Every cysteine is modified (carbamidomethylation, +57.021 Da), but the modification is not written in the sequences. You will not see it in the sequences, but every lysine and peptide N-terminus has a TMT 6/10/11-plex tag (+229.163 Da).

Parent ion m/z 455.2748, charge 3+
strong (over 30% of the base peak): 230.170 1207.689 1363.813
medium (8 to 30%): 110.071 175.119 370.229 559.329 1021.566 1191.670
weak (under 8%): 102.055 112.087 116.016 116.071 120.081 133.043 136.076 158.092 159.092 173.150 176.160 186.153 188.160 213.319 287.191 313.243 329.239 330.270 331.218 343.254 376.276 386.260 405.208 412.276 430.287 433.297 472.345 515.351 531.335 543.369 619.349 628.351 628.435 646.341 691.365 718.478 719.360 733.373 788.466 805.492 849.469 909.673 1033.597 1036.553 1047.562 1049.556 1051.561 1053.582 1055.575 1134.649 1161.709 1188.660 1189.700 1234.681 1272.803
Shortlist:
1. LSECLKR, probability 0.98
PTMs: only the fixed ones | Theoretical neutral mass: 1362.8059 Da | Precursor error: -2.4 ppm | Matched intensity: 52% | Source protein: Apoptosis regulator BAX (BAX, Q07812) | Position in protein: 59-65 | Species: Homo sapiens | Measured neutral mass: 1362.803 Da | Residues the ladder does not order: L5-K6
Peak assignments: 102.055 -> E immonium | 112.087 -> R-NH3 immonium | 133.043 -> C(cam) immonium | 158.092 -> y1-NH3 | 175.119 -> y1 | 230.170 -> tag ion | 343.254 -> b1 | 412.276 -> b2-H2O | 430.287 -> b2 | 515.351 -> y2-NH3 | 531.335 -> a3 | 559.329 -> b3 | 628.435 -> y3-NH3 | 691.365 -> a4 | 719.360 -> b4 | 788.466 -> y4-NH3 | 805.492 -> y4 | 1021.566 -> y6 | 1161.709 -> a6 | 1189.700 -> b6 | 1363.813 -> precursor

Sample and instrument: organism=Homo sapiens. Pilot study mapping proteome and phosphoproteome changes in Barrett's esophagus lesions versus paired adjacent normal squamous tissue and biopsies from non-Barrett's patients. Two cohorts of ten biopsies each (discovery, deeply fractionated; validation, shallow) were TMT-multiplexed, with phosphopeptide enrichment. Protease for the digest: trypsin. Instrument for these spectra: Q Exactive HF-X. Multiply charged fragments may be listed at their singly charged m/z, since the data were charge-deconvoluted.